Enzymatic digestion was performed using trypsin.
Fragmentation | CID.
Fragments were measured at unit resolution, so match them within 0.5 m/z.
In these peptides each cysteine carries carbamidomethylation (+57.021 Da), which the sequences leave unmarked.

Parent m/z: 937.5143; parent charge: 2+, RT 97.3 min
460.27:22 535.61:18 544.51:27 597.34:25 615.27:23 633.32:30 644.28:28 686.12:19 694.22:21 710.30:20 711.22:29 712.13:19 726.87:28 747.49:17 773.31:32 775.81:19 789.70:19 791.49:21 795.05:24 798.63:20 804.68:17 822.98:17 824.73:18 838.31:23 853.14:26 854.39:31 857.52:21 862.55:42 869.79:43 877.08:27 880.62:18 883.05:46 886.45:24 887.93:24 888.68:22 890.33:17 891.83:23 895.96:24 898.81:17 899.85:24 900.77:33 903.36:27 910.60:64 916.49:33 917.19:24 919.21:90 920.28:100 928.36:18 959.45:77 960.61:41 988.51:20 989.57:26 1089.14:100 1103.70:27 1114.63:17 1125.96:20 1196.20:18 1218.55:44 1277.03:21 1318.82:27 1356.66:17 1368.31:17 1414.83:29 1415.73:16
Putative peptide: VLEYLAAEVLELAGNAAK
Assignment confidence: very low, 30%
Measured neutral mass: 1873.014 Da
Assigned peaks: 460.27: y5, 644.28: y7, 773.31: y8, 886.45: y9, 887.93: y17²⁺, 928.36: parent-H2O²⁺, 988.51: b9, 1114.63: y11, 1414.83: b13, 1415.73: b13 isotope